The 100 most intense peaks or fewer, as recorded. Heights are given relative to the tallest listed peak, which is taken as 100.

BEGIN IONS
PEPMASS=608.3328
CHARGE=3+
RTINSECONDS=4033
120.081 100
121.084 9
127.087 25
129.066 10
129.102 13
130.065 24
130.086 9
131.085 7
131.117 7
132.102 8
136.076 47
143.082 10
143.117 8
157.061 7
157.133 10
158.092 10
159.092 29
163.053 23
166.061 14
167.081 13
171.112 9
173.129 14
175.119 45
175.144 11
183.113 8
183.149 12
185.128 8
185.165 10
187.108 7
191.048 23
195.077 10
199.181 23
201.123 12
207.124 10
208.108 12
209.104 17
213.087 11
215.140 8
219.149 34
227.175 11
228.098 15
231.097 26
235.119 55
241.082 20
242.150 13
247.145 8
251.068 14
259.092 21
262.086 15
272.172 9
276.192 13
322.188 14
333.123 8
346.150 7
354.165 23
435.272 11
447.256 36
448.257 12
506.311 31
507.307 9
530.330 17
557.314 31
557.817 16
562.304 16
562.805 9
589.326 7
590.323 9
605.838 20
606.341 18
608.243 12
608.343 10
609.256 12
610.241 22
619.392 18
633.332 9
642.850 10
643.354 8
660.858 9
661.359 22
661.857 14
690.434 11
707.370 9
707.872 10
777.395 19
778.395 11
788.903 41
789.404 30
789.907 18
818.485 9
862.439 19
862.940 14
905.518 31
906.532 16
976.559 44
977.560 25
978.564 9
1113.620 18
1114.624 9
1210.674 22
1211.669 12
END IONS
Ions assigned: 175.119 is y1 +R; 322.188 is y2 +F; 435.272 is y3 +I; 506.311 is y4 +A; 619.392 is y5 +L; 690.434 is y6 +A; 818.485 is y7 +Q; 905.518 is y8 +S; 976.559 is y9 +A; 1113.620 is y10 +H; 557.314 is y10++; 1210.674 is y11 +P; 605.838 is y11++; 259.092 is b2 +EE; 158.092 is y1-NH3; 660.858 is y12-H2O++; 661.359 is y12-NH3++; 241.082 is b2-H2O; 354.165 is b3-H2O; 231.097 is a2; 120.081 is imm(F); 121.084 is imm(F) isotope; 557.817 is y10++ isotope; 606.341 is y11++ isotope; 661.857 is y12-NH3++ isotope; 977.560 is y9 isotope; 978.564 is y9 2nd isotope; 1114.624 is y10 isotope; 1211.669 is y11 isotope
Best hit: EELLQPHASQALAIFR - 0.99
PTMs: none; Calculated monoisotopic mass: 1821.9737 Da; Error: +1.6 ppm; Explained intensity: 38%; Bond coverage: 12 of 15; From protein: Helicase (PTSG_05917, F2UD58); Location: 2170-2185; Organism: Salpingoeca rosetta; Measured neutral mass: 1821.977 Da; Order not shown by the fragments: L3-Q5

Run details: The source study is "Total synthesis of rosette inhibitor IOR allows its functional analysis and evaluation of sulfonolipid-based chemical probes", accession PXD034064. Cleavage enzyme: trypsin.